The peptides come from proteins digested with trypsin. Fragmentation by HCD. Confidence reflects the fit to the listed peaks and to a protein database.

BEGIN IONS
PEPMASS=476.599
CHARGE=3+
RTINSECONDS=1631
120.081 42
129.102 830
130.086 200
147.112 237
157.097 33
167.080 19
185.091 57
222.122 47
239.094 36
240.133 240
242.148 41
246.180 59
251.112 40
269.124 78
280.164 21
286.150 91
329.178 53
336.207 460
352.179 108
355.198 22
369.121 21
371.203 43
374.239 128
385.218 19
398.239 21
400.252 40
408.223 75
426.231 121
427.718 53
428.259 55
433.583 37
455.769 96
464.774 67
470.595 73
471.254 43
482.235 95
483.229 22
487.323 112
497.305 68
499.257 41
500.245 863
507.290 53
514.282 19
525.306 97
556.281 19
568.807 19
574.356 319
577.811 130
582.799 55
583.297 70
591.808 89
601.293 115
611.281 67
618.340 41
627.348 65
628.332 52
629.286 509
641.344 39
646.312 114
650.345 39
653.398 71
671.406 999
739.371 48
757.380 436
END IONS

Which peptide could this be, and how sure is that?
Q[Deamidated]RVDEKPSLGAVK
Confidence: secure
Also possible: nothing close

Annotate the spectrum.
671.41: y7
500.25: b4
129.10: y1-H2O
629.29: b5
336.21: y7²⁺
757.38: b6
574.36: y6
147.11: y1
130.09: y1-NH3
374.24: y4
426.23: internal-PSLGA
601.29: a5
487.32: y5
455.77: y9-H2O²⁺
482.24: b4-H2O
286.15: b2
591.81: b11²⁺
269.12: b2-NH3
470.60: precursor-H2O³⁺
653.40: y7-H2O
583.30: b11-NH3²⁺
464.77: y9²⁺
611.28: b5-H2O
246.18: y2
185.09: internal-PS
582.80: b11-H2O²⁺
427.72: b7²⁺
329.18: internal-SLGA
739.37: b6-H2O
371.20: internal-RVD
242.15: internal-LGA
400.25: y8²⁺
641.34: b12²⁺
433.58: y12³⁺
157.10: internal-PS-CO
355.20: internal-EKP
385.22: b3
167.08: internal-PS-H2O